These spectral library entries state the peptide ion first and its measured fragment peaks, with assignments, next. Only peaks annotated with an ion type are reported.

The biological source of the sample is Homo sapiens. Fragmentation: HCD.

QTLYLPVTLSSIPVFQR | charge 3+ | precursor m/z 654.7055
{136.075, 13} imm Y
{169.133, 8} int. PV-CO
{173.127, 2} int. VT-CO
{175.118, 7} y1
{183.112, 1} int. VT-H2O
{187.144, 5} int. TL-CO
{197.128, 8} int. PV
{201.123, 2} int. VT
{215.137, 6} int. TL
{230.114, 4} b2
{276.133, 3} int. FQ
{277.153, 1} int. LY
{280.165, 11} int. PVT-H2O
{286.149, 1} y2-NH3
{298.175, 5} int. PVT
{323.685, 10} y5++
{343.195, 2} b3
{378.200, 1} int. TLY
{411.257, 2} int. LPVT
{433.217, 2} y3-NH3
{450.249, 14} y3
{488.249, 5} b4-H2O
{489.235, 6} b4-NH3
{506.263, 5} b4
{549.308, 5} y4
{591.349, 2} a5
{601.334, 11} b5-H2O
{602.324, 6} b5-NH3
{619.343, 14} b5
{629.337, 5} y5-NH3
{646.365, 100} y5
{759.450, 6} y6
{797.450, 4} b7-H2O
{815.459, 7} b7
{846.481, 14} y7
{898.501, 8} b8-H2O
{916.507, 7} b8
{933.514, 19} y8
{1046.594, 5} y9
{1147.643, 4} y10
Certainty: confident, 99%

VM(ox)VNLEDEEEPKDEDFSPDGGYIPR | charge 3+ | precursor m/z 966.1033
{183.113, 6} b2-CH4SO
{247.111, 100} b2
{272.170, 30} y2
{346.178, 9} b3
{437.725, 12} y8++
{460.219, 13} b4
{662.360, 57} y6
{846.890, 17} y15++
{847.397, 30} y15++ M+1
{874.441, 99} y8
{961.475, 47} y9
{1097.961, 16} y19++
{1108.531, 37} y10
{1153.494, 16} y20-H2O++
{1162.500, 49} y20++
{1210.533, 11} y21-NH3++
{1219.032, 27} y21++
{1267.559, 27} y22-NH3++
{1276.067, 86} y22++
{1317.076, 29} y23-NH3++
{1325.593, 100} y23++
{1352.598, 15} y12
{1467.643, 14} y13
{1692.786, 40} y15
Certainty: confident, 99%

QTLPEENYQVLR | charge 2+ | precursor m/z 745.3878
{136.076, 16} imm Y
{175.119, 22} y1
{187.144, 4} int. TL-CO
{199.107, 8} int. PE-CO
{202.119, 7} a2
{212.103, 39} b2-H2O
{213.087, 11} b2-NH3
{215.138, 5} int. TL
{227.102, 16} int. PE
{228.134, 4} int. QV
{230.113, 29} b2
{288.203, 8} y2
{325.187, 28} b3-H2O
{343.197, 11} b3
{356.145, 8} int. PEE
{470.188, 4} int. PEEN
{515.330, 5} y4
{565.289, 9} y9-H2O++
{565.778, 8} y9-NH3++
{574.291, 43} y9++
{630.829, 5} y10++
{678.388, 7} y5
{736.382, 24} prec-H2O++
{792.435, 12} y6
{921.482, 19} y7
{1050.515, 11} y8
{1129.569, 5} y9-H2O
{1147.574, 100} y9
{1260.661, 15} y10
Certainty: confident, 99%

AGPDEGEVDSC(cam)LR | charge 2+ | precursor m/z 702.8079
{127.087, 9} int. GP-CO
{129.066, 5} b2
{155.081, 7} int. GP
{175.119, 22} y1
{185.092, 10} int. PD-CO
{187.072, 3} int. EG
{213.087, 54} int. PD
{226.119, 5} b3
{245.078, 2} int. DE
{270.109, 27} int. GPD
{288.203, 6} y2
{323.134, 9} b4-H2O
{341.146, 12} b4
{342.129, 23} int. PDE
{399.151, 16} int. GPDE
{442.191, 3} a5
{448.231, 5} y3
{452.176, 7} b5-H2O
{470.186, 11} b5
{509.202, 5} b6-H2O
{528.195, 9} int. PDEGE
{535.266, 38} y4
{629.772, 13} y11-H2O++
{638.238, 3} b7-H2O
{638.777, 67} y11++
{650.292, 44} y5
{656.252, 2} b7
{667.286, 11} y12++
{693.797, 5} prec-H2O++
{749.360, 51} y6
{878.404, 22} y7
{935.424, 100} y8
{1064.467, 36} y9
{1179.498, 24} y10
Certainty: confident, 99%